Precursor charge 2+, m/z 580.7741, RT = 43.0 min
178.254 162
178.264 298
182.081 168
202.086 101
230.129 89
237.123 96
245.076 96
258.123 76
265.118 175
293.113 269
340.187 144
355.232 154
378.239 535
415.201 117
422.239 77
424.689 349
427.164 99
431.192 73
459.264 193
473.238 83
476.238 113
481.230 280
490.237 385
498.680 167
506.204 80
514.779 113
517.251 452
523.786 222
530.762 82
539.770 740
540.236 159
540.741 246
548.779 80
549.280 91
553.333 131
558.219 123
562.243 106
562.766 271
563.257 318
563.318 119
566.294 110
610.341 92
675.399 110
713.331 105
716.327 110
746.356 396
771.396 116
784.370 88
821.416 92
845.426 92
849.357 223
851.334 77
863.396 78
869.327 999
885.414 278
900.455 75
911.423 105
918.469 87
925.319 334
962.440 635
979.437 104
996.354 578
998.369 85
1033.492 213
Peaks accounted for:
182.08 → y1
566.29 → y4
713.33 → y5
784.37 → y6
885.41 → y7
490.24 → b8²⁺
821.42 → y7-CH4SO
258.12 → b2-H2O
431.19 → b4-NH3
849.36 → b7-NH3
424.69 → b7-H2O²⁺
962.44 → b8-NH3
481.23 → b8-H2O²⁺
548.78 → p-CH4SO²⁺
549.28 → p-CH4SO²⁺+i
Likeliest peptide: QFTAM[+15.9949]RDLY, very strong, 99%
Share of listed intensity explained: 24% | Cleavages seen: 5 of 8 | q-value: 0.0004 | Stretches of unproven order: Q1-F2, R6-L8

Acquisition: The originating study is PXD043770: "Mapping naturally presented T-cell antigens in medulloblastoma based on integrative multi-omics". Taxonomy: Homo sapiens. Conditions of this sample: material: brain tumor tissue; clinical group: medulloblastoma; extract: HLA class I immunoprecipitation (W6/32). Prep note: protease digestion skipped. Acquisition details: instrument Orbitrap Fusion Lumos, fragmentation CID.